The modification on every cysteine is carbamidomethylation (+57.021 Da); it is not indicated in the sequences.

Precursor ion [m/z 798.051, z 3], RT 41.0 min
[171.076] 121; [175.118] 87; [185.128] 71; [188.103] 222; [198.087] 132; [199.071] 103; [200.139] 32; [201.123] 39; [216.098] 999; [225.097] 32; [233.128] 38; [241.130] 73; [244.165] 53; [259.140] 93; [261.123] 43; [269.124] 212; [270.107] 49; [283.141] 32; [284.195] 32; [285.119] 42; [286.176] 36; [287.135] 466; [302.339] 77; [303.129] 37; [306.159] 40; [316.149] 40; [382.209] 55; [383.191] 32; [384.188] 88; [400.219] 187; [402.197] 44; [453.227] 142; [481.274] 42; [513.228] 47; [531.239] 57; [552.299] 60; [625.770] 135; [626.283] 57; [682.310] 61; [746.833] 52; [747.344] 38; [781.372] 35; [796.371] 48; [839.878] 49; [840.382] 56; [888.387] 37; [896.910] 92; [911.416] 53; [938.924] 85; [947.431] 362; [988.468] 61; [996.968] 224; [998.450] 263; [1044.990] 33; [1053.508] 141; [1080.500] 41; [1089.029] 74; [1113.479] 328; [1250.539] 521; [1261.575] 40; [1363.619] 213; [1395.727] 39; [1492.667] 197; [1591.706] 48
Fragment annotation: 175.118 (y1), 185.128 (int AL), 188.103 (a2), 198.087 (b2-18), 199.071 (b2-17), 201.123 (int VT), 216.098 (b2), 259.140 (a3), 269.124 (b3-18), 270.107 (b3-17), 284.195 (int ALV), 285.119 (int TNS-18), 286.176 (int TAL), 287.135 (b3), 303.129 (int TNS), 306.159 (y2), 316.149 (int SVE), 382.209 (b4-18), 383.191 (b4-17), 400.219 (b4), 402.197 (int VTNS), 453.227 (y3), 481.274 (b5-18), 552.299 (y4), 625.770 (y10^2), 682.310 (y11^2), 746.833 (y12^2), 796.371 (y13^2), 839.878 (y14^2), 840.382 (y14^2+i), 888.387 (y15-17^2), 896.910 (y15^2), 911.416 (y7), 938.924 (y16-17^2), 947.431 (y16^2), 996.968 (y17^2), 998.450 (y8), 1044.990 (y18-17^2), 1053.508 (y18^2), 1080.500 (y19-17^2), 1089.029 (y19^2), 1113.479 (y9), 1250.539 (y10), 1363.619 (y11), 1492.667 (y12)
Ranking:
  NTALVTNSVEIHDSNNMVFMR (confidence 99%)
Theoretical neutral mass: 2391.1311 Da
Intensity explained: 86%
Backbone bonds with an ion: 17 of 20
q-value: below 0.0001
Precursor neutral mass: 2391.131 Da

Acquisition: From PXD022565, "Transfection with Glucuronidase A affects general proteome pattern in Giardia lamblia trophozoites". The biological material was derived from Giardia duodenalis assemblage B. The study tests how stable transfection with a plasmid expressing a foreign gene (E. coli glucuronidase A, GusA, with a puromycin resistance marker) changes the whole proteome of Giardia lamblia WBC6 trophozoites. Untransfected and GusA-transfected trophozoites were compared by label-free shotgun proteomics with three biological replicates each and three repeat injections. Conditions of this sample: strain: WBC6; material: trophozoites; genotype: wild type (untransfected); medium: modified TYI-S-33. The protein sample was treated with trypsin for digestion. Acquisition: HCD on Q Exactive HF.